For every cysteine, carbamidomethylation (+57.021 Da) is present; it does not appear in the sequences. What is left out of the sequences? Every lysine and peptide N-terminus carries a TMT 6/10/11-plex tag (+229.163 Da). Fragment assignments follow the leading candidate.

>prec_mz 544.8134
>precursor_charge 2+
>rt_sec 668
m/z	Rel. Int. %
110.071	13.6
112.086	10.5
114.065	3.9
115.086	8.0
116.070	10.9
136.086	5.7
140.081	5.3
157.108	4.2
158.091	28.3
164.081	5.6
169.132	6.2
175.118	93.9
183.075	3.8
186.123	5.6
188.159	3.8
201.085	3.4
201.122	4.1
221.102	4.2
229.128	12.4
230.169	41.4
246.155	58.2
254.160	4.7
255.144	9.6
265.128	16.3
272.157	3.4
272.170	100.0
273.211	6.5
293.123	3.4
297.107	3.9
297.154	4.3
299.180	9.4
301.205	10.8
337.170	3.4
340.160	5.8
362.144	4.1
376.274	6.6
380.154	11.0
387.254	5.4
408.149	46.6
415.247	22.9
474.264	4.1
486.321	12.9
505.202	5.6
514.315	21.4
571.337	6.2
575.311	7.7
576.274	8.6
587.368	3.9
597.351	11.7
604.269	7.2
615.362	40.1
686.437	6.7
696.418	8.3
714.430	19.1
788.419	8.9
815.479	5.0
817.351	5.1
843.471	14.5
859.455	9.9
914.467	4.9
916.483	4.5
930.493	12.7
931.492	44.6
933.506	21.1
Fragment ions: {"175.118": "y1", "246.155": "y2", "474.264": "y4", "575.311": "y5", "788.419": "y7", "301.205": "b1", "415.247": "b2", "514.315": "b3", "615.362": "b4", "714.430": "b5", "843.471": "b6", "157.108": "y1-18", "158.091": "y1-17", "229.128": "y2-17", "597.351": "b4-18", "696.418": "b5-18", "273.211": "a1", "387.254": "a2", "486.321": "a3", "587.368": "a4", "686.437": "a5", "815.479": "a6", "183.075": "internal EA-18", "201.085": "internal EA", "201.122": "internal VT", "112.086": "immonium R-17", "230.169": "tag ion"}
Interpretation: ANVTVEAR
Match confidence: 99%
Modified residues: only the fixed ones
Elemental formula: C43[13C]4H82N13[15N]O15
Precursor error: -6.1 ppm
Matched intensity: 52%
Bond coverage: 7 of 7
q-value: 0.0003
Precursor neutral mass: 1087.612 Da
Order taken from the database: none

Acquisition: Proteins were proteolysed with trypsin. Fragmentation by HCD.